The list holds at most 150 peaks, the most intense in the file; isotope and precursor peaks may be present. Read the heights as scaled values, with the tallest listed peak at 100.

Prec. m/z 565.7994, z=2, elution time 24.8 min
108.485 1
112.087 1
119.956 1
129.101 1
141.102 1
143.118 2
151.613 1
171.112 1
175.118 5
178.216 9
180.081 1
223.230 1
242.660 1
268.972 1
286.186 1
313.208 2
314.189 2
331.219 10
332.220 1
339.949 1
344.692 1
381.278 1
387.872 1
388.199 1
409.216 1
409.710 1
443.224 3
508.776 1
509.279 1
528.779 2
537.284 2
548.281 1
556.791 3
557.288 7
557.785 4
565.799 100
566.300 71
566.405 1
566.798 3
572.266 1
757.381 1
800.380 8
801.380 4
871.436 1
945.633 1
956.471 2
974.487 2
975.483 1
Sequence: K[+114.0429]AEELDRR (95%)
Modified residues: a diglycine remnant of ubiquitin on K1; Theoretical neutral mass: 1129.5840 Da; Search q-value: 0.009
What each peak is: 112.087 = imm(R-NH3); 175.118 = y1; 286.186 = a2; 313.208 = y2-H2O; 314.189 = y2-NH3; 331.219 = y2; 332.220 = y2 isotope; 344.692 = y5^2; 409.216 = y6^2; 443.224 = b3; 556.791 = parent-H2O^2; 557.288 = parent-NH3^2; 557.785 = parent-NH3^2 isotope; 565.799 = parent^2; 566.300 = parent^2 isotope; 566.798 = parent^2 2nd isotope; 572.266 = b4; 800.380 = b6; 801.380 = b6 isotope; 871.436 = y7-NH3; 956.471 = b7

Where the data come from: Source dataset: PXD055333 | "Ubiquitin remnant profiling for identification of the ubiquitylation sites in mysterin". Organism of origin: Homo sapiens. Sample conditions: strain: HEK293T; material: cells; genotype: mysterin RZ finger mutant (H4509A) overexpression; extract: K-ε-GG ubiquitin remnant peptide enrichment. The proteins had been digested by trypsin. Measured on Orbitrap Fusion Lumos (HCD).